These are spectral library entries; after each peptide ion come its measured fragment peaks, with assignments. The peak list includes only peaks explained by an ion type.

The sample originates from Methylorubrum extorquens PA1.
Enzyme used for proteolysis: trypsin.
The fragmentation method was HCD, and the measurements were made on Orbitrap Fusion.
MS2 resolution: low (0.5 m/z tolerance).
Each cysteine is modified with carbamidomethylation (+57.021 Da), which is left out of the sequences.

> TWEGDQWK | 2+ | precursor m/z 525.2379
129.2 (rel. 0.395) [y1-H2O]
147.2 (rel. 0.109) [y1]
159.0 (rel. 0.159) [immonium W]
260.1 (rel. 1.000) [a2]
270.1 (rel. 0.057) [b2-H2O]
288.1 (rel. 0.668) [b2]
316.2 (rel. 0.041) [y2-NH3]
333.1 (rel. 0.175) [y2]
443.3 (rel. 0.052) [y3-H2O]
444.2 (rel. 0.076) [y3-NH3]
461.3 (rel. 0.104) [y3]
474.7 (rel. 0.051) [y7^2]
616.3 (rel. 0.087) [y5-NH3]
633.4 (rel. 0.422) [y5]
634.3 (rel. 0.128) [y5 isotope]
744.3 (rel. 0.218) [y6-H2O]
745.2 (rel. 0.069) [y6-H2O isotope]
762.3 (rel. 0.989) [y6]
763.3 (rel. 0.261) [y6 isotope]
948.5 (rel. 0.042) [y7]
Reliability: very strong, 99%